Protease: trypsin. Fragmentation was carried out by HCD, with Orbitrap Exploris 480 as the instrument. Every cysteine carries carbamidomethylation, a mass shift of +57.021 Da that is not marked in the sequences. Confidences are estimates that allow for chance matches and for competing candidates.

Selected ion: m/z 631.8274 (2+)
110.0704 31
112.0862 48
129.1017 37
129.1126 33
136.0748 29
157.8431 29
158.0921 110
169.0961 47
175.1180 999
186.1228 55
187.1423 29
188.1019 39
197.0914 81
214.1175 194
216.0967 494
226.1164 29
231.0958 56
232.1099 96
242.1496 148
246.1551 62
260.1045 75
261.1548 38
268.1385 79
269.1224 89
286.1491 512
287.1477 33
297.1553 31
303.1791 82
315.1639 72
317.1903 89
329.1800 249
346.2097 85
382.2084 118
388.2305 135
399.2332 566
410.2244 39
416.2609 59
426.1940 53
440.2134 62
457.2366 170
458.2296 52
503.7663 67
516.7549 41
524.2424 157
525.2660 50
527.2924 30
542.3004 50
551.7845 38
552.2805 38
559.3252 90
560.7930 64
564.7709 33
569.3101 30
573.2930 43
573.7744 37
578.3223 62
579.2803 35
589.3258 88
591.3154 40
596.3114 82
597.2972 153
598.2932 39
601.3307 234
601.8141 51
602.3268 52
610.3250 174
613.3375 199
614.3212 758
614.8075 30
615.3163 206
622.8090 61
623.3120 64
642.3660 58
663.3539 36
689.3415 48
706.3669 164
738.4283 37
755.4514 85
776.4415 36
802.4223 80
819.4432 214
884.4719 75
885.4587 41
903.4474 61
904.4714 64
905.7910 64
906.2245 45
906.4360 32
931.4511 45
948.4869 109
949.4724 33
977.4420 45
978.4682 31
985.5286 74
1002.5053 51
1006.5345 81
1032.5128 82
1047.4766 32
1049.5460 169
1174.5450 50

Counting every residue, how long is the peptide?
Length: 11 residues.

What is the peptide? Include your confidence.
VNTELM[Oxidation]K[Carbamyl]AAAR
Posterior probability: 90%

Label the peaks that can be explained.
112.09 immonium R-NH3, 129.11 immonium R, 158.09 y1-NH3, 175.12 y1, 186.12 a2, 197.09 b2-NH3, 214.12 b2, 246.16 y2, 297.16 b3-H2O, 315.16 b3, 317.19 y3, 388.23 y4, 410.22 y7^2+, 426.19 b4-H2O, 516.75 y9-NH3^2+, 525.27 y9^2+, 542.30 y5-NH3, 559.33 y5, 573.29 y10-H2O^2+, 573.77 y10-NH3^2+, 623.31 p-NH3^2+, 642.37 y6-CH4SO, 689.34 y6-NH3, 706.37 y6, 755.45 y7-CH4SO, 802.42 y7-NH3, 819.44 y7, 931.45 y8-NH3, 948.49 y8, 1032.51 y9-NH3, 1049.55 y9